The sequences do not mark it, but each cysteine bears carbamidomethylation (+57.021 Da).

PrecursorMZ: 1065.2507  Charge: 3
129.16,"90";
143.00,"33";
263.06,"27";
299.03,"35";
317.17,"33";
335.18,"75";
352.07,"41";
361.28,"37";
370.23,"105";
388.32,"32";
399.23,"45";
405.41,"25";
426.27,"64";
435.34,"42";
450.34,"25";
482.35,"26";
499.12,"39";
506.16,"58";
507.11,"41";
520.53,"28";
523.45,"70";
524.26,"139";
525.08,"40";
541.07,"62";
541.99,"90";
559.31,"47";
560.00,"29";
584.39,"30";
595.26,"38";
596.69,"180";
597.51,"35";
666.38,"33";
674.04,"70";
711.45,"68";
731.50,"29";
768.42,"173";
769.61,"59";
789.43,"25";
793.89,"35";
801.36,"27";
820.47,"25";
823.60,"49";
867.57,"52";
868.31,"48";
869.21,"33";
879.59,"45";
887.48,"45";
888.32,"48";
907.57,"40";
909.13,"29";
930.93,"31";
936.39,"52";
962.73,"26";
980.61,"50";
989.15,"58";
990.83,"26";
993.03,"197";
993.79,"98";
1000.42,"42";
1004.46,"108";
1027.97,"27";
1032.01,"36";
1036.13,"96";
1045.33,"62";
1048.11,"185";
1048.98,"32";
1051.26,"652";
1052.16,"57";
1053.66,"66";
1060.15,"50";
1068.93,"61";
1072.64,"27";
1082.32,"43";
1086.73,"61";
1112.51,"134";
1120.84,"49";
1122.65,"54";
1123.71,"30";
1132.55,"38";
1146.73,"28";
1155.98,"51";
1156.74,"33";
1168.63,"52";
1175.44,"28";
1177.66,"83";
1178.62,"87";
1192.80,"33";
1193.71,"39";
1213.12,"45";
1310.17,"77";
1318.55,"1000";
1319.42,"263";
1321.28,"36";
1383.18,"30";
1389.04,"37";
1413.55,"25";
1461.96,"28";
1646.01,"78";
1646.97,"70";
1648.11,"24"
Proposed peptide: unassigned
Observed mass: 3192.730 Da

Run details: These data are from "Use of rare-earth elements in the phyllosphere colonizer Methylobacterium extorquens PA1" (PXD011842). The analysed material came from Methylorubrum extorquens PA1. Sample details: strain: PA1; material: bacterial cells. Protease for the digest: trypsin. Peptides were fragmented with HCD and the spectra were recorded on Orbitrap Fusion. Fragment m/z values are accurate only to about 0.5.